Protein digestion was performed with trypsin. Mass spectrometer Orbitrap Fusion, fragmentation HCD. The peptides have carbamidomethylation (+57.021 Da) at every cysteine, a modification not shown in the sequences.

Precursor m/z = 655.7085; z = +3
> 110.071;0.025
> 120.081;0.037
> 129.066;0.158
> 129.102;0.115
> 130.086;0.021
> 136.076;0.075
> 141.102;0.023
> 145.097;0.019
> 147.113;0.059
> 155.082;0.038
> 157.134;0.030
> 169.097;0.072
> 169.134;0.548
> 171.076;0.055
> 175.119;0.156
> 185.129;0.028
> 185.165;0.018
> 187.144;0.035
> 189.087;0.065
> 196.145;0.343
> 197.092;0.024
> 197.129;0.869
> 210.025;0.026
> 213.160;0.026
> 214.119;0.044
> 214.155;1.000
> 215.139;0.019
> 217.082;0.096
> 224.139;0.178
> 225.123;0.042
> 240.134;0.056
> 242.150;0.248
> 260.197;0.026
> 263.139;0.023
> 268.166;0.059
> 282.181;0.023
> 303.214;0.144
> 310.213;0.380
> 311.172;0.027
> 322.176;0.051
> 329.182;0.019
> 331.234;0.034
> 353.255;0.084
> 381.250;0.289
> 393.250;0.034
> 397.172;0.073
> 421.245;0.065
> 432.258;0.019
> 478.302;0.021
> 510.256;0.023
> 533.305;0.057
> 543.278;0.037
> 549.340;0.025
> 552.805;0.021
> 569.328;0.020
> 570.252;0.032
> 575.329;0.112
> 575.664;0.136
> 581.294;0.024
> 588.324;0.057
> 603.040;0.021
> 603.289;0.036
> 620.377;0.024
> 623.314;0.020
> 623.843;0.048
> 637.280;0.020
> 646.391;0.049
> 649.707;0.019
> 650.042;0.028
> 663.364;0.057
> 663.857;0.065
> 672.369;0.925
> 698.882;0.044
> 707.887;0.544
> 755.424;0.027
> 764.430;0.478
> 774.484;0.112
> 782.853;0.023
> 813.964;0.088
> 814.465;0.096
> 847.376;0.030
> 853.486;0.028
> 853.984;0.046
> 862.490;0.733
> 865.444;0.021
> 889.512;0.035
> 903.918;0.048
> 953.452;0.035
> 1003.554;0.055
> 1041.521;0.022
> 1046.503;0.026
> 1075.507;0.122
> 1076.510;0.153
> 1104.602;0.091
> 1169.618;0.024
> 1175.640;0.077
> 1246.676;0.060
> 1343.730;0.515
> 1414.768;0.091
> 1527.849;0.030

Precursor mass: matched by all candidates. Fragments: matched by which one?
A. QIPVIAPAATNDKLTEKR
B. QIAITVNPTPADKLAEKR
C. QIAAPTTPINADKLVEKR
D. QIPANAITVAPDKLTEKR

Select A (QIPVIAPAATNDKLTEKR). b and y ions matched to peaks: 23 for A, 5 for B, 5 for C and 10 for D.

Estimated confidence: 0.99
Annotated peaks: 141.102 internal AP-CO, 157.134 internal IA-CO, 169.097 internal AP, 169.134 internal PV-CO, 175.119 y1, 185.129 internal IA, 185.165 internal VI-CO, 187.144 internal LT-CO, 197.129 internal PV, 213.160 internal VI, 214.155 a2, 215.139 internal LT, 224.139 b2-H2O, 225.123 b2-NH3, 240.134 internal APA, 242.150 b2, 282.181 internal IAP, 303.214 y2, 310.213 internal IPV, 311.172 internal APAA, 322.176 b3-NH3, 381.250 internal PVIA, 421.245 b4-NH3, 432.258 y3, 478.302 internal PVIAP, 533.305 y4, 549.340 internal PVIAPA, 552.805 y9^2, 570.252 internal PAATND, 575.329 y16^3, 575.664 y16^3 M+1, 588.324 y10^2, 623.843 y11^2, 646.391 y5, 649.707 precursor-H2O^3, 650.042 precursor-H2O^3 M+1, 663.364 y12-H2O^2, 663.857 y12-NH3^2, 672.369 y12^2, 698.882 y13-H2O^2, 707.887 y13^2, 755.424 y14-H2O^2, 764.430 y14^2, 774.484 y6, 813.964 y15^2, 814.465 y15^2 M+1, 853.486 y16-H2O^2, 853.984 y16-NH3^2, 862.490 y16^2, 889.512 y7, 1003.554 y8, 1104.602 y9, 1175.640 y10, 1246.676 y11, 1343.730 y12, 1414.768 y13, 1527.849 y14